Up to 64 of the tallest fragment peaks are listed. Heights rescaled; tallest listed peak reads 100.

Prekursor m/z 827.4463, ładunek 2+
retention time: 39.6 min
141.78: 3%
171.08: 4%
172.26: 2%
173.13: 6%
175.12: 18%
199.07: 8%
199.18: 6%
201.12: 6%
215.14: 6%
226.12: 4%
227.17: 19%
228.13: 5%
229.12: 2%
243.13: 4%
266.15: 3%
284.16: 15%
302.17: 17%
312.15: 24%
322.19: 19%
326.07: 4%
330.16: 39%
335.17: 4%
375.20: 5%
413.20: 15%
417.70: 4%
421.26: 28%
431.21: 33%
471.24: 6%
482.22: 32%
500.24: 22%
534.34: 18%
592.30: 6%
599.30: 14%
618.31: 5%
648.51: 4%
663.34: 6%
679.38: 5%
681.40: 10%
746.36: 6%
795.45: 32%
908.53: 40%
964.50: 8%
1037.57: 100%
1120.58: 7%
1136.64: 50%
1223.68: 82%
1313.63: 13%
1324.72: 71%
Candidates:
1. (ac)-SSLTSVELNFLVFR [99%]
Precursor mass error: +0.4 ppm
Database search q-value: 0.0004
Precursor neutral mass: 1652.878 Da
Order not fixed by the main ion series: S1-L3
Peak labels:
175.12  y1
322.19  y2
421.26  y3
534.34  y4
681.40  y5
795.45  y6
908.53  y7
1037.57  y8
1136.64  y9
1223.68  y10
1324.72  y11
330.16  b3
431.21  b4
746.36  b7
199.07  b2-18
312.15  b3-18
413.20  b4-18
500.24  b5-18
599.30  b6-18
302.17  a3
173.13  int(SL-28)
201.12  int(SL)
215.14  int(LT)
228.13  int(LN)
229.12  int(VE)
243.13  int(EL)
375.20  int(LNF)

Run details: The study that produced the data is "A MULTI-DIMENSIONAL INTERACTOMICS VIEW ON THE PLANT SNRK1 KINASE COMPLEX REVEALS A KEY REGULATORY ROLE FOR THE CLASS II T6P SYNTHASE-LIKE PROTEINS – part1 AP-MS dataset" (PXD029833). Organism of origin: Arabidopsis thaliana. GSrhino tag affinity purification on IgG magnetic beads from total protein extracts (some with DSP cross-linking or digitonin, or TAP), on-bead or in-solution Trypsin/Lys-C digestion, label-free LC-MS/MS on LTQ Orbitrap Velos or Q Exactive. For digestion, trypsin was used.